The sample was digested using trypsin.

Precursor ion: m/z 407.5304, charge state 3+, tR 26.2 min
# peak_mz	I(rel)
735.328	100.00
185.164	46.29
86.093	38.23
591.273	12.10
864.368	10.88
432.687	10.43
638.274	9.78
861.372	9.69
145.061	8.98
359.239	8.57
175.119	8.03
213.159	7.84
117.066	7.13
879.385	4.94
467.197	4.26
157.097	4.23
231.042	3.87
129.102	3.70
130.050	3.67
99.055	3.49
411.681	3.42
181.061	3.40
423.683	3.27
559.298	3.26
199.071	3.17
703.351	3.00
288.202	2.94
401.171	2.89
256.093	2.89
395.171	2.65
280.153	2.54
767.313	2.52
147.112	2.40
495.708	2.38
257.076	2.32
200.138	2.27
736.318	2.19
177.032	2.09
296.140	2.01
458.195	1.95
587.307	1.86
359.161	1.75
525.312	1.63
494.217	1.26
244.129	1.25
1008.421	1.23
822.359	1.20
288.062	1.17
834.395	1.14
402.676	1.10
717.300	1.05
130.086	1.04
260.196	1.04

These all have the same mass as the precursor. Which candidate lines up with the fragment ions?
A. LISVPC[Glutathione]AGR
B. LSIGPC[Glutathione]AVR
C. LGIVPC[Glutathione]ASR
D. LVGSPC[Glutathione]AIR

Best fit: D
The counts of b and y ions that match are 1 for A, 1 for B, 1 for C and 8 for D.

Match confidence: 90%
Annotated peaks: y1 (175.119); y2 (288.202); y3 (359.239); y4 (767.313); y5 (864.368); y5^2 (432.687); y7 (1008.421); b2 (213.159); y6-18^2 (467.197); y7-18^2 (495.708); a2 (185.164); internal-VGS (244.129)